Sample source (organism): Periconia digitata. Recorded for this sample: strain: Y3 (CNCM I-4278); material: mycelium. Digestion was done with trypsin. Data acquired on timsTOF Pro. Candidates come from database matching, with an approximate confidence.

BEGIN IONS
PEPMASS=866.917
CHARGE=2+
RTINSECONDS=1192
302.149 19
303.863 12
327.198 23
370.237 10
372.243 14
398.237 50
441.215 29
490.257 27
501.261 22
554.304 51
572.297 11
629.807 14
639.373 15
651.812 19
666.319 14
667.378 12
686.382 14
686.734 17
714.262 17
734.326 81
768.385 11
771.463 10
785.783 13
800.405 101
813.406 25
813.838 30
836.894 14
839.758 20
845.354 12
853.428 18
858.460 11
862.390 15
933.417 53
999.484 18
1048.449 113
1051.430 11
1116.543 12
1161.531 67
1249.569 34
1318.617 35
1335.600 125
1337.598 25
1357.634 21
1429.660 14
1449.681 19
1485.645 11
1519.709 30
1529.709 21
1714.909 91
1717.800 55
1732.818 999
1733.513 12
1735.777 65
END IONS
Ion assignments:
490.26 y5
734.33 y7 +DE
862.39 y8 +Q
933.42 y9 +A
1048.45 y10 +D
1161.53 y11 +L
1335.60 y13 +SS
1519.71 y15 +AL
398.24 b5
572.30 b7 +SS
800.41 b9 +LD
999.48 b11 +AQ
1357.63 b14 +DEN
1529.71 b16 +AT
845.35 y8-NH3
667.38 b8-H2O
853.43 b10-H2O
1732.82 prec
327.20 AAAL internal
What it could be:
1. AAAALSSLDAQDENATGK - 99%
Modified residues: none | Bonds covered: 10 of 17 | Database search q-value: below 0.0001